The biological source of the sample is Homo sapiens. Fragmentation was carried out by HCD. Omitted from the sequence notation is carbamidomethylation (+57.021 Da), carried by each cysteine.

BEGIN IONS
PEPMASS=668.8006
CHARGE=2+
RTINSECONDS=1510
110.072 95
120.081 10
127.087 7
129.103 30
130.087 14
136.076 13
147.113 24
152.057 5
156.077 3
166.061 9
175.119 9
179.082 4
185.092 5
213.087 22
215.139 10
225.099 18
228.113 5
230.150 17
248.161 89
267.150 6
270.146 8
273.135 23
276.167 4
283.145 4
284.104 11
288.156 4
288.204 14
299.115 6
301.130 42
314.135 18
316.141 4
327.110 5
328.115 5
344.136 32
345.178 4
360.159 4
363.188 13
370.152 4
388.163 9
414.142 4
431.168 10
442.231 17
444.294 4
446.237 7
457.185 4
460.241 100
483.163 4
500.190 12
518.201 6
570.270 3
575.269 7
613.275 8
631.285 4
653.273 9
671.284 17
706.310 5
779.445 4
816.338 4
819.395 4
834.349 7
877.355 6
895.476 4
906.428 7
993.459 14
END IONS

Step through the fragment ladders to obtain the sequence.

Precursor neutral mass is 1335.587 Da (m/z 668.8006, charge state 2+).

y ions in order from the C-terminus, measured from water plus a proton (19.018):
y1 147.113: +128.095 = K
y2 248.161: +101.048 = T
y3 363.188: +115.027 = D
y4 460.241: +97.053 = P
y5 575.269: +115.028 = D
y6 706.310: +131.041 = M
y7 819.395: +113.085 = L/I
y8 906.428: +87.033 = S
y9 993.459: +87.031 = S
From the end of the y ladder to the whole peptide (MH+): 343.13 = a gap of unknown composition

b ladder (N-terminus first), start = proton (1.007):
b ion 344.136: +343.129 = a gap of unknown composition
b ion 431.168: +87.032 = S
b ion 518.201: +87.033 = S
b ion 631.285: +113.084 = L/I
b ion 877.355: +246.070 = possibly D + M

So far the sequence reads <343.129>SSLMDPDTK, with masses in place of the unread parts. L = Leu or Ile.

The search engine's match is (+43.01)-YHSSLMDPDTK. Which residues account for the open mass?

(+43.01)-YH accounts for the 343.129 gap (calc. 343.128).
Peptide mass: 1335.577 Da (calculated).

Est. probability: 99%
Explained peaks: 110.072 imm H; 129.103 y1-H2O; 130.087 y1-NH3; 136.076 imm Y; 147.113 y1; 179.082 a1; 185.092 DP-CO internal; 213.087 DP internal; 225.099 HS internal; 230.150 y2-H2O; 248.161 y2; 270.146 SSL-H2O internal; 288.156 SSL internal; 314.135 PDT internal; 328.115 DPD internal; 344.136 b2; 345.178 y3-H2O; 360.159 LMD internal; 363.188 y3; 431.168 b3; 442.231 y4-H2O; 460.241 y4; 500.190 b4-H2O; 518.201 b4; 575.269 y5; 613.275 b5-H2O; 631.285 b5; 706.310 y6; 819.395 y7; 877.355 b7; 906.428 y8; 993.459 y9